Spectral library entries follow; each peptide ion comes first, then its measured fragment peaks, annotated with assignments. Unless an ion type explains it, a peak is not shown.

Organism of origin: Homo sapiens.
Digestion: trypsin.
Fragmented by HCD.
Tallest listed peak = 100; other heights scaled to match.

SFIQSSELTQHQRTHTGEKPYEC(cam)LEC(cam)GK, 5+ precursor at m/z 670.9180
235.108 100 b2
348.191 17 b3
364.164 23 y3
493.212 10 y4
578.244 24 y9^2
606.297 9 y5
698.326 46 y17^3
766.319 22 y6
785.841 11 y13^2
820.377 31 y20^3
858.074 19 y21^3
895.366 24 y7
901.099 10 y22^3
901.426 19 y22^3 iso1
930.106 27 y23^3
959.116 82 y24^3
1058.434 14 y8
1155.481 55 y9
Confidence: near certain

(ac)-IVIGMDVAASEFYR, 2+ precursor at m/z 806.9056
104.053 12 Imm-M
120.081 50 Imm-F
136.075 44 Imm-Y
143.118 12 internal IG-CO
156.101 5 b1
158.092 6 y1-NH3
171.112 15 internal IG
175.119 34 y1
185.165 26 internal VI-CO
213.160 14 internal VI
255.170 100 b2
270.181 13 internal VIG
304.095 11 internal GMD
340.260 5 a3
368.254 31 b3
417.178 23 internal IGMD
425.275 38 b4
485.247 17 y3
614.287 5 y4
701.319 22 y5
772.360 27 y6
843.397 46 y7
942.464 30 y8
1057.495 32 y9
1188.523 16 y10
1245.551 57 y11
Confidence: near certain